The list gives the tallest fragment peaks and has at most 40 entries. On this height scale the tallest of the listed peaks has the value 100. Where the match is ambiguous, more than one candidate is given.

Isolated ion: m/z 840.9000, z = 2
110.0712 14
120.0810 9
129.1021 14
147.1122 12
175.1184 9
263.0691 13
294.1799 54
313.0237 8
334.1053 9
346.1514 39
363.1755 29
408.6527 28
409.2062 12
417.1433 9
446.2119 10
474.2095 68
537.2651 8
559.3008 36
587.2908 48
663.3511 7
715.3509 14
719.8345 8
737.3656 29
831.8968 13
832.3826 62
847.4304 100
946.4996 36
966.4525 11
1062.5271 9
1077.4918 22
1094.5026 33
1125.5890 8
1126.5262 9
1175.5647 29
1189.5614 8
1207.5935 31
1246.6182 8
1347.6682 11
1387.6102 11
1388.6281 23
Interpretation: [Gln->pyro-Glu]-QPHQIQENSVQDFK
Confidence in the match: 99%
Alternative assignments: none
Mass error: -2.9 ppm
Matched intensity: 61%
Bonds covered: 8 of 13
Protein: Ubiquitin carboxyl-terminal hydrolase 33 (USP33, Q8TEY7)
Organism: Homo sapiens
Precursor neutral mass: 1679.785 Da
Residues the ladder does not order: Q1-H3, E7-V10
Matched peaks:
110.0712	immonium H
120.0810	immonium F
129.1021	y1-H2O
147.1122	y1
294.1799	y2
346.1514	b3
363.1755	PHQ internal
409.2062	y3
446.2119	a4
474.2095	b4
537.2651	y4
559.3008	a5
587.2908	b5
715.3509	b6
831.8968	precursor-H2O^2
832.3826	precursor-NH3^2
966.4525	y8
1077.4918	y9-NH3
1094.5026	y9
1126.5262	b10-H2O
1207.5935	y10
1387.6102	b12

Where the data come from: Sample organism: Homo sapiens. Digest: trypsin. Ion dissociation was performed by HCD.